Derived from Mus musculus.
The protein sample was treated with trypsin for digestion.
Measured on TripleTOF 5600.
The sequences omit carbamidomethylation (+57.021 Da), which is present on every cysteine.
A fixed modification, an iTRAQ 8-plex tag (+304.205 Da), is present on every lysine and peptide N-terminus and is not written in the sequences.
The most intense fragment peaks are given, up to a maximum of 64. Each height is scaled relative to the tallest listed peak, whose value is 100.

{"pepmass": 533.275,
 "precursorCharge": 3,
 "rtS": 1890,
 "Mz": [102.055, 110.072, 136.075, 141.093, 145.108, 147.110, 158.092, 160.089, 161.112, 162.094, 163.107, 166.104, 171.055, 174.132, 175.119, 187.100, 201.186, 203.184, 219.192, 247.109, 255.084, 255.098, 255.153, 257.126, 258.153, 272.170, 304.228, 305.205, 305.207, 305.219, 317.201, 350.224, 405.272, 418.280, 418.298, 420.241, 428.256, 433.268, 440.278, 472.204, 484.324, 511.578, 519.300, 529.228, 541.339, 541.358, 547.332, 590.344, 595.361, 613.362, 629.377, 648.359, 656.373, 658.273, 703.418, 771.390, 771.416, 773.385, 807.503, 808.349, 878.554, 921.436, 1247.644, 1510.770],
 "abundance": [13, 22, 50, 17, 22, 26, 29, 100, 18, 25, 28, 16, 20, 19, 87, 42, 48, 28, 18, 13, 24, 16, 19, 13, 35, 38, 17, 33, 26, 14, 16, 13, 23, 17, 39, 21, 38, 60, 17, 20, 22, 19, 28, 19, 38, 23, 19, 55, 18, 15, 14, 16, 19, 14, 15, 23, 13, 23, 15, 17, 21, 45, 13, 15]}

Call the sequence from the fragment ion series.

The precursor at m/z 533.275, charge 3+, has a neutral mass of 1596.803 Da.

Stepping through the y ions from the C-terminus, beginning from water plus a proton (19.018):
y1 175.119: +156.101 = R
y2 272.170: +97.051 = P
y4 484.324: +212.154 = perhaps L/I + V (order unknown)
y5 613.362: +129.038 = E
y6 773.385: +160.023 = C(+57.02)
From the final y ion to the whole peptide (MH+): 824.43 = a gap, not read here

b ions, from the N-terminus, starting at a proton (1.007):
b1 418.298: +417.291 = L/I with the terminal +304.21
b2 547.332: +129.034 = E

From b 547.332, y 773.385 and the neutral mass: 278.10 = perhaps D + Y, or F + M (order unknown)

What the steps support is LE<gap 278.10>CE<gap 212.154>PR; they leave the rest open. Leu and Ile weigh the same, so both are written L.

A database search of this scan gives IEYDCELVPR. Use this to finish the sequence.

278.10: YD, 278.090 by calculation
212.154: LV, 212.152 by calculation
Total: 1596.812 Da calculated, 1596.803 Da from the precursor.

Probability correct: 0.99
Fragment assignments: 102.06 [E immonium]; 136.08 [Y immonium]; 158.09 [y1-NH3]; 175.12 [y1]; 272.17 [y2]; 418.30 [b1]; 484.32 [y4]; 547.33 [b2]; 595.36 [y5-H2O]; 613.36 [y5]; 773.39 [y6]